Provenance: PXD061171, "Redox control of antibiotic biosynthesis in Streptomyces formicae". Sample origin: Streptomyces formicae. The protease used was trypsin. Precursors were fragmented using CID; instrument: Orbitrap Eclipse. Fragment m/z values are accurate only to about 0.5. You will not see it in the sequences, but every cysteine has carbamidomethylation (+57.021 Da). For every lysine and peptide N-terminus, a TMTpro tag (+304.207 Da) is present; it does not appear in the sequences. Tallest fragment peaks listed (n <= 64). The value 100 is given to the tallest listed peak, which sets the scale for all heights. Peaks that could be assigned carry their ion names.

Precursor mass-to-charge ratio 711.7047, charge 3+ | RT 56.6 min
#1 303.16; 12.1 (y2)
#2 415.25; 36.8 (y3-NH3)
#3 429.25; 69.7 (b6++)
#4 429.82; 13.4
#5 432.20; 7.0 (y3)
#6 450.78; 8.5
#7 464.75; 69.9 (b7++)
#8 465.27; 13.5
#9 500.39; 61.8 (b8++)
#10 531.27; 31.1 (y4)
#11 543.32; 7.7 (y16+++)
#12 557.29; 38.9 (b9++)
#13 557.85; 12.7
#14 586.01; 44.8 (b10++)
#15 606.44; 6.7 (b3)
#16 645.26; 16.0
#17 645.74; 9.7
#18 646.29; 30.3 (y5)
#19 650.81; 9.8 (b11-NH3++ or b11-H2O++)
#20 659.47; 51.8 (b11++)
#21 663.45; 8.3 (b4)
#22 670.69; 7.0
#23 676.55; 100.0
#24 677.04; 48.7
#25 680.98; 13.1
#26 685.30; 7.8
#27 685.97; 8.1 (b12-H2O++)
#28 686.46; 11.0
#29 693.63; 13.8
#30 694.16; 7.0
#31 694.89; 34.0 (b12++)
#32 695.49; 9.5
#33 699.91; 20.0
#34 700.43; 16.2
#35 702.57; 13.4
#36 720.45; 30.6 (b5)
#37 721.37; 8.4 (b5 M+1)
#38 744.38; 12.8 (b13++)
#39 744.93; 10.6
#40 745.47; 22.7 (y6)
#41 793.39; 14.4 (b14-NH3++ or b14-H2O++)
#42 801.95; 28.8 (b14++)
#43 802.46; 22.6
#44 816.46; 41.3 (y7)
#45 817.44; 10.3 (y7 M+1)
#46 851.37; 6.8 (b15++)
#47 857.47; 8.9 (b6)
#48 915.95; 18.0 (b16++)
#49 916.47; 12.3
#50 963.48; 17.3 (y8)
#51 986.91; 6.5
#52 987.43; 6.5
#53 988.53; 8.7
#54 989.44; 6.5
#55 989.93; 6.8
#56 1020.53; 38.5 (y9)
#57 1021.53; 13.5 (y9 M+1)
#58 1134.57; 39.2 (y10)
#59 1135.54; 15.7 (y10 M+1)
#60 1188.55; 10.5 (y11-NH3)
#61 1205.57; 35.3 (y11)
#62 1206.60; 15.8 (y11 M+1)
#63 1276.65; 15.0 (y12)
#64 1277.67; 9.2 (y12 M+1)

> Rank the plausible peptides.
1. TTVGGHAANGFAVDVEQR, almost certain, 99%

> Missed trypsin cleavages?
No.